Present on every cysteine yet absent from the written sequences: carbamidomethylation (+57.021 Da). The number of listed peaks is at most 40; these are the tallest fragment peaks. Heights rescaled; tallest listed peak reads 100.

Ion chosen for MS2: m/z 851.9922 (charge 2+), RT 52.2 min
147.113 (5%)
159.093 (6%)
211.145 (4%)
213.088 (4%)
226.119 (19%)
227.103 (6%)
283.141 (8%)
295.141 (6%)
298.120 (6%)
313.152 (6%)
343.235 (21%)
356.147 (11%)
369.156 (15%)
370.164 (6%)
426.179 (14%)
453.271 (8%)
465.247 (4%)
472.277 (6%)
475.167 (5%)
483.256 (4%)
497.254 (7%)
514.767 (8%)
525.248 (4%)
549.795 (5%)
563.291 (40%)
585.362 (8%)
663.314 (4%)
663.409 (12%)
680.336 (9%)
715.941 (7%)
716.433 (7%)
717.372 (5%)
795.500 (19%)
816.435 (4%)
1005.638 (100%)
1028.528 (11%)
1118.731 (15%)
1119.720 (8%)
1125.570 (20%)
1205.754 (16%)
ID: GSAGPQSLPLPILEPVK [99%]
Calculated mass: 1701.9665 Da; Mass error: +2.0 ppm; Matched intensity: 58%; Protein: TIR domain-containing adapter molecule 1 (TICAM1, Q8IUC6); Measured neutral mass: 1701.970 Da
Assignments: y1 (147.113), y3 (343.235), y4 (472.277), y5 (585.362), y7 (795.500), y9 (1005.638), y10 (1118.731), y11 (1205.754), y13^2+ (715.941), b8-H2O (680.336), internal LP (211.145), internal PQ (226.119), internal EP (227.103), internal GPQ (283.141), internal PQS-H2O (295.141), internal PQS (313.152), internal PILE (453.271), internal PLPILE (663.409)

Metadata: Material from Homo sapiens was analysed. Fragmentation used: HCD.